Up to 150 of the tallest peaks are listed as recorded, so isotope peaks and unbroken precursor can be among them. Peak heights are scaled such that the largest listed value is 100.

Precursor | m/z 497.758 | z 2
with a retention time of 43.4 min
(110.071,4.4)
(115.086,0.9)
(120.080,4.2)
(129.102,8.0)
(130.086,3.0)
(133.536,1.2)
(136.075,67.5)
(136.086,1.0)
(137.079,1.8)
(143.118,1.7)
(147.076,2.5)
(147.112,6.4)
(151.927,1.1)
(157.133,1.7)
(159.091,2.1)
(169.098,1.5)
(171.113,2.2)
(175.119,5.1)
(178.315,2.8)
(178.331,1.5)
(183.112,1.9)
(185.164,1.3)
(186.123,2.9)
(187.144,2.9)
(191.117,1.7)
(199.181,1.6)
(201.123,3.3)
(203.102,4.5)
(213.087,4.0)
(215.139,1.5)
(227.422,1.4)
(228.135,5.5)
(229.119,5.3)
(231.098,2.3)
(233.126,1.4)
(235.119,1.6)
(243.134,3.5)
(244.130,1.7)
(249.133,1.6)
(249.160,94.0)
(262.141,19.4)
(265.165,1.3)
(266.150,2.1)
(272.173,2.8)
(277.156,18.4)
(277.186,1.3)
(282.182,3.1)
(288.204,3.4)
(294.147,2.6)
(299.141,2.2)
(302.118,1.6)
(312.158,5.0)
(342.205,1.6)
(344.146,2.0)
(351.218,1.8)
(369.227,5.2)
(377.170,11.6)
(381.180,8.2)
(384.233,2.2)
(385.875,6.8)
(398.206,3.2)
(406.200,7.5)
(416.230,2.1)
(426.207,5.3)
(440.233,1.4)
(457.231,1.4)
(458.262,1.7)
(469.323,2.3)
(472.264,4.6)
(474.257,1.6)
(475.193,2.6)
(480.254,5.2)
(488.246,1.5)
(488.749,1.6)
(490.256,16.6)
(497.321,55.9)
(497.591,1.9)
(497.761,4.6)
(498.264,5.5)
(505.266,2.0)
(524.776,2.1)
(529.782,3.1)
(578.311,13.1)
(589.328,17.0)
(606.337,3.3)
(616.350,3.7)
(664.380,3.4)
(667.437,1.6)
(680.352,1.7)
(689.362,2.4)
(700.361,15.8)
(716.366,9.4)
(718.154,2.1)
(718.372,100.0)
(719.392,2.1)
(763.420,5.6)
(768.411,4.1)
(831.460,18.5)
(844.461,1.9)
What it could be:
  YIEVIDDK | confident
Formula: C45H71N9O16; Monoisotopic mass: 993.5019 Da; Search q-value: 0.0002; Precursor neutral mass: 993.501 Da; Order taken from the database: none
Annotation: 129.102 [y1-H2O], 130.086 [y1-NH3], 136.075 [immonium Y], 137.079 [immonium Y isotope], 147.112 [y1], 201.123 [int. EV-CO], 215.139 [int. IE-CO], 229.119 [int. EV], 243.134 [int. IE], 244.130 [y2-H2O], 249.160 [a2], 262.141 [y2], 277.156 [b2], 342.205 [int. IEV], 344.146 [int. IDD], 377.170 [y3], 406.200 [b3], 416.230 [y7(2+)], 457.231 [int. EVID], 488.749 [parent-H2O(2+)], 490.256 [y4], 497.761 [parent(2+)], 498.264 [parent(2+) isotope], 505.266 [b4], 589.328 [y5], 700.361 [y6-H2O], 718.372 [y6], 831.460 [y7]

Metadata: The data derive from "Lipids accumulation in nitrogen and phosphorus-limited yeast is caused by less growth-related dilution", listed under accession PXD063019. The study covers Yarrowia lipolytica and Rhodotorula toruloides. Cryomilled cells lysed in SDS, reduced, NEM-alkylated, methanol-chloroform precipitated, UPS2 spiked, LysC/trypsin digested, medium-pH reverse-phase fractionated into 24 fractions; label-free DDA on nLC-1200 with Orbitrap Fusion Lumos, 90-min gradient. Conditions of this sample: strain: IFO0880; material: cells; method: label-free data-dependent acquisition, Orbitrap Fusion Lumos. The digestion used trypsin. Note that fragmentation was by HCD.